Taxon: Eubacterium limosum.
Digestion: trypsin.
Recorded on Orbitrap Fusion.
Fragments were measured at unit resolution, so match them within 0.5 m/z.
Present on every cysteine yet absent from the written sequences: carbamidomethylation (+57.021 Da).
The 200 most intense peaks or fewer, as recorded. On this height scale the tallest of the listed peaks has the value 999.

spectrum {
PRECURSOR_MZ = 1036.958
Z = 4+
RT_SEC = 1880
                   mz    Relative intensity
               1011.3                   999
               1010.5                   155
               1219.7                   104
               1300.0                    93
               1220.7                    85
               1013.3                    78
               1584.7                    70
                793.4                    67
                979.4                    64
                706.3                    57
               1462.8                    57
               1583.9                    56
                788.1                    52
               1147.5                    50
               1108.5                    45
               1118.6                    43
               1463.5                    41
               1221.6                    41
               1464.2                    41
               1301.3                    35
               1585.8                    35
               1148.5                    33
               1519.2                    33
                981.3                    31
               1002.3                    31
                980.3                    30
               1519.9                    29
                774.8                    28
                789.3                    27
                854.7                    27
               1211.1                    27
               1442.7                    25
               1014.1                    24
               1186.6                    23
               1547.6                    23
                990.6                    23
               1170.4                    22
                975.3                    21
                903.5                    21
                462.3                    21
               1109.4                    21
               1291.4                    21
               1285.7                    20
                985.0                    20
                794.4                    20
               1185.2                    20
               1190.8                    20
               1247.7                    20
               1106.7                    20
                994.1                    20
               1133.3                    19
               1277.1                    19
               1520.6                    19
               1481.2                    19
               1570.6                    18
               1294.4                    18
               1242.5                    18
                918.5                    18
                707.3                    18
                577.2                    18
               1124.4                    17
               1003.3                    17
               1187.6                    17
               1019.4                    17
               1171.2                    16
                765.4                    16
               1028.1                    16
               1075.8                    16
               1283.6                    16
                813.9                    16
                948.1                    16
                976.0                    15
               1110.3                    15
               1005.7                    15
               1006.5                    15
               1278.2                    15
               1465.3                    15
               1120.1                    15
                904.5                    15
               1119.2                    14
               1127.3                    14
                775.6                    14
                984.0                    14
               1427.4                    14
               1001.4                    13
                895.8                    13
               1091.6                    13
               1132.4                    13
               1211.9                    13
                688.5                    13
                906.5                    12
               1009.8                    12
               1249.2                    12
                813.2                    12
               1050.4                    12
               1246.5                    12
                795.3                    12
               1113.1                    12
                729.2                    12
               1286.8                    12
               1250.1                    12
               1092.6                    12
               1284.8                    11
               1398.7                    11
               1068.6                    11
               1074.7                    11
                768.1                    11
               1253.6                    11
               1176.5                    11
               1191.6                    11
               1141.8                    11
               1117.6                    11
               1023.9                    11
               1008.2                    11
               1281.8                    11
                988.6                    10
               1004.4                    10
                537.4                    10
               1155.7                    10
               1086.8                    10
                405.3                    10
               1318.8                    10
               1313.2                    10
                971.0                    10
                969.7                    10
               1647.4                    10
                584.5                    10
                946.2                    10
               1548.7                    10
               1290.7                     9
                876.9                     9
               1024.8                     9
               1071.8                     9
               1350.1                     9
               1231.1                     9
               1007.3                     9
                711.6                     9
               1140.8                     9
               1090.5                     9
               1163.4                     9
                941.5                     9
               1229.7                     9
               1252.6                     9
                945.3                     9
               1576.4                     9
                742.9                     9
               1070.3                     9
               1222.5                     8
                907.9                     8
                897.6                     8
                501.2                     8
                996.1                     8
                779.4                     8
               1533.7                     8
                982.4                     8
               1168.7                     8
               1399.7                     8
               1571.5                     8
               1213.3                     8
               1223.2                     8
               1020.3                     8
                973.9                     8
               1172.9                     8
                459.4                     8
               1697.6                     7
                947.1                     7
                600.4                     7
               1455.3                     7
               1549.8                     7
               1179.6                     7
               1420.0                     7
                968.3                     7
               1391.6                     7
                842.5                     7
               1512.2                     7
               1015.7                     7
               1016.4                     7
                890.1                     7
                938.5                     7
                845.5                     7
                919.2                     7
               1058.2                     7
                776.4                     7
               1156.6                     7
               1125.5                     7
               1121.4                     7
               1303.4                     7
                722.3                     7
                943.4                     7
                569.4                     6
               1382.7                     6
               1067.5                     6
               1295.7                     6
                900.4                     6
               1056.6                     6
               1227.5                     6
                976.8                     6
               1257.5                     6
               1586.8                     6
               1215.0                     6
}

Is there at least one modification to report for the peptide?
No, nothing to report.

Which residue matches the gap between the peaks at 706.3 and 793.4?
The gap comes to 87.1. The residue that fits is serine (S), residue mass 87.0.

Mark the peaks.
462.3 y4; 706.3 y6; 793.4 y7; 979.4 y8; 1108.5 y9; 1547.6 y14; 903.5 b8; 1186.6 b11; 788.1 b14^2; 990.6 b18^2; 1219.7 b22^2; 1300.0 b23^2; 1462.8 b27^2; 1519.2 b28^2; 1583.9 b29^2; 707.3 y6 isotope; 794.4 y7 isotope; 904.5 b8 isotope; 980.3 y8 isotope; 1109.4 y9 isotope; 1187.6 b11 isotope; 1548.7 y14 isotope

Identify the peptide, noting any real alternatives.
1. KVATPYENPSVDCIGCTSCAQVCPTGAIEWSEDGETR (0.99)

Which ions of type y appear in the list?
y4, y6, y7, y8, y9 and y14.

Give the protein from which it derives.
Ferredoxin (B2M23_16045, A0AAC9W4B5), residues 153 to 189; it is shared, with other genes numbering 1.

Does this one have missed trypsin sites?
n = 1; after K1.

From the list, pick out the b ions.
b8, b11, b14, b18, b22, b23, b27, b28 and b29.